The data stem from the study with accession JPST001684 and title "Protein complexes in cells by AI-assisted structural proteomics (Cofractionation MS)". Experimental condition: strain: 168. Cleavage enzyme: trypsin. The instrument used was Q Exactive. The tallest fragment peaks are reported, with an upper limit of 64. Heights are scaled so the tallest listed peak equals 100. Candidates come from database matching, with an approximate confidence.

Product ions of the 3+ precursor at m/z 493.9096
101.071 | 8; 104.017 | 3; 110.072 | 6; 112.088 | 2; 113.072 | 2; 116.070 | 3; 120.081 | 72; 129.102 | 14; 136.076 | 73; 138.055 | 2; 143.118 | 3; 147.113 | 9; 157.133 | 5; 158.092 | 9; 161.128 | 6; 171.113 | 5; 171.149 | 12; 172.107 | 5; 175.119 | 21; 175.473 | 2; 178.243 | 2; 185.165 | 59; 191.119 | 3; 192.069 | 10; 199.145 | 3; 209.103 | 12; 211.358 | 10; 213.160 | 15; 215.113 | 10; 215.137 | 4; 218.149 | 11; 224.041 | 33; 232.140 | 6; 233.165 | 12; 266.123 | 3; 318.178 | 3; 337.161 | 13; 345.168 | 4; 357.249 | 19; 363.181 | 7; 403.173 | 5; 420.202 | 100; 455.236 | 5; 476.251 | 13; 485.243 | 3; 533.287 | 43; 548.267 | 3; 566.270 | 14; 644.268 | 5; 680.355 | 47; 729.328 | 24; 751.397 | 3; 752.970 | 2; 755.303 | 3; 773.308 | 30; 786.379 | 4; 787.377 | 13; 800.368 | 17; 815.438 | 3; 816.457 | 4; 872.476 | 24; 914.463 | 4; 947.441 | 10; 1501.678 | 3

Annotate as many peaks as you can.
* 101.071 = imm. Q
* 110.072 = imm. H
* 112.088 = imm. R-NH3
* 120.081 = imm. F
* 136.076 = imm. Y
* 143.118 = internal-IG-CO
* 158.092 = y1-NH3
* 171.113 = internal-IG
* 175.119 = y1
* 209.103 = b2
* 215.113 = y2-NH3
* 232.140 = y2
* 266.123 = internal-HQ
* 337.161 = b3
* 345.168 = y3-H2O
* 363.181 = y3
* 403.173 = y4-NH3
* 420.202 = y4
* 533.287 = y5
* 566.270 = b5
* 680.355 = y6
* 729.328 = b6
* 751.397 = y7
* 800.368 = b7
* 914.463 = y8
* 947.441 = b8

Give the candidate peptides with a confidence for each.
* AHQTQYAFIGMGR (high, 99%)

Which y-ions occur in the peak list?
y1, y2, y3, y4, y5, y6, y7 and y8.